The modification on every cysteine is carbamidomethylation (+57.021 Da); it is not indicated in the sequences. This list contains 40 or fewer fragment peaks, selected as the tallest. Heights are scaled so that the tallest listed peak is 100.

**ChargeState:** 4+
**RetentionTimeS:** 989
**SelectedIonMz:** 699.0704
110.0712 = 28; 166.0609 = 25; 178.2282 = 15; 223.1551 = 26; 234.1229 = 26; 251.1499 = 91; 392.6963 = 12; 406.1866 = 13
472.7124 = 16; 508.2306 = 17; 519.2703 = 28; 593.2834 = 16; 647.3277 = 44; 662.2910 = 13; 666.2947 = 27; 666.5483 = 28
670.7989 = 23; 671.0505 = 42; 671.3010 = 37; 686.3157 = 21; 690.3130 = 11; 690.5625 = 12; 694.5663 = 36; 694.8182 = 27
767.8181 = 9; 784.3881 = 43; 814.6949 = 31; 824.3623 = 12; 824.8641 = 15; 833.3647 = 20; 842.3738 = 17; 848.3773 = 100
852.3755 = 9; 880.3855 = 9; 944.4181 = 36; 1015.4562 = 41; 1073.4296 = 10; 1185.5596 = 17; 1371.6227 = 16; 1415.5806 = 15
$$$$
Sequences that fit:
* LHTANRPEDECVGEGLACHQLCAR: 99%
PTMs: only the fixed ones | Theoretical neutral mass: 2792.2541 Da | Error: -0.6 ppm | Matched intensity: 80% | Backbone bonds with an ion: 14 of 23 | Organism: Homo sapiens
Ion assignments: 406.1866 -> y3 +CAR, 519.2703 -> y4 +L, 647.3277 -> y5 +Q, 784.3881 -> y6 +H, 392.6963 -> y6 2+, 944.4181 -> y7 +C, 472.7124 -> y7 2+, 1015.4562 -> y8 +A, 508.2306 -> y8 2+, 1185.5596 -> y10 +GL, 593.2834 -> y10 2+, 1371.6227 -> y12 +GE, 686.3157 -> y12 2+, 880.3855 -> y15 2+ +ECV, 814.6949 -> y21 3+, 848.3773 -> y22 3+ +T, 670.7989 -> y23 4+ +H, 251.1499 -> b2 +LH, 662.2910 -> b11 2+, 833.3647 -> b15 2+, 824.3623 -> b15-H2O 2+, 223.1551 -> a2, 694.5663 -> precursor-H2O 4+, 694.8182 -> precursor-NH3 4+, 110.0712 -> imm(H), 671.0505 -> y23 4+ 13C, 671.3010 -> y23 4+ 13C2, 824.8641 -> b15-H2O 2+ 13C

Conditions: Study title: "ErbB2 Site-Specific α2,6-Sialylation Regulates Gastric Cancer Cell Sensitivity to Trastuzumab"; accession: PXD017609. Organism: Homo sapiens. Recorded for this sample: material: ErbB2 immunoprecipitate, gel band. The sample was digested using trypsin. Instrument and fragmentation method: Orbitrap Fusion, HCD.